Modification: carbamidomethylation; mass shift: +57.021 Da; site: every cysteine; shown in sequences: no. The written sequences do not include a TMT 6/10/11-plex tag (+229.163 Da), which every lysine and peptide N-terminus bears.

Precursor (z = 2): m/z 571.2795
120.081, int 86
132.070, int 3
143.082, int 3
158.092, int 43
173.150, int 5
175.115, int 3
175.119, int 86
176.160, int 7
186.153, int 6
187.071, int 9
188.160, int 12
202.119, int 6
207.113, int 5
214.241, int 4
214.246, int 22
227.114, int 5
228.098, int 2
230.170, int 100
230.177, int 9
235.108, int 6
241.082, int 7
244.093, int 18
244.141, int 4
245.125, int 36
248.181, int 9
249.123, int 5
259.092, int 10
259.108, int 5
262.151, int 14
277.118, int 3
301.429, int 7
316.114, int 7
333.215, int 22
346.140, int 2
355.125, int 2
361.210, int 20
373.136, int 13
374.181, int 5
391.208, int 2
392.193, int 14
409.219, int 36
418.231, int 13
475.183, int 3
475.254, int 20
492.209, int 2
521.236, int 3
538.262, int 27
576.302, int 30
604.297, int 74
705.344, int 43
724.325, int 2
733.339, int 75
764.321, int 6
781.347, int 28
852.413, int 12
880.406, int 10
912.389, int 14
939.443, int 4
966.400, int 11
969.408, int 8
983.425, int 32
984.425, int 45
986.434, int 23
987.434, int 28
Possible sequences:
- MGGEEFSR	99%
Molecular formula: C45[13C]4H77N12[15N]O16S | Theoretical neutral mass: 1140.5436 Da | Intensity explained: 76% | Bonds covered: 7 of 7 | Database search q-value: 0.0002 | From protein: Atlastin-1 (Atl1, Q8BH66) | Position in protein: 408-415 | Measured neutral mass: 1140.544 Da
Identified fragments: y1+ at 175.119; y2+ at 262.151; y3+ at 409.219; y4+ at 538.262; y6+ at 724.325; y7+ at 781.347; b1+ at 361.210; b2+ at 418.231; b3+ at 475.254; b4+ at 604.297; b5+ at 733.339; b6+ at 880.406; y1-NH3+ at 158.092; y2-H2O+ at 244.141; y2-NH3+ at 245.125; y3-H2O+ at 391.208; y3-NH3+ at 392.193; y4-NH3+ at 521.236; y7-NH3+ at 764.321; a1+ at 333.215; a4+ at 576.302; a5+ at 705.344; a6+ at 852.413; internal-GE at 187.071; internal-FS-CO at 207.113; internal-FS at 235.108; internal-EE-H2O at 241.082; internal-GGE at 244.093; internal-EF-CO at 249.123; internal-EE at 259.092; internal-EF-H2O at 259.108; internal-EF at 277.118; internal-GEE at 316.114; internal-GGEE at 373.136; immonium F at 120.081; intact tag at 230.170

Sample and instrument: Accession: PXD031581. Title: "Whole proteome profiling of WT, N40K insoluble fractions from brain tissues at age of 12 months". This sample is of Mus musculus origin. Conditions of this sample: run type: fraction series; material: hippocampus; time: 12 months of age; extract: RIPA-insoluble fraction (8 M urea, 2% SDS); tmt mix: wild type and N40K transgenic; fraction: 30. The proteins underwent trypsin digestion. Recorded with HCD fragmentation (instrument: Q Exactive HF).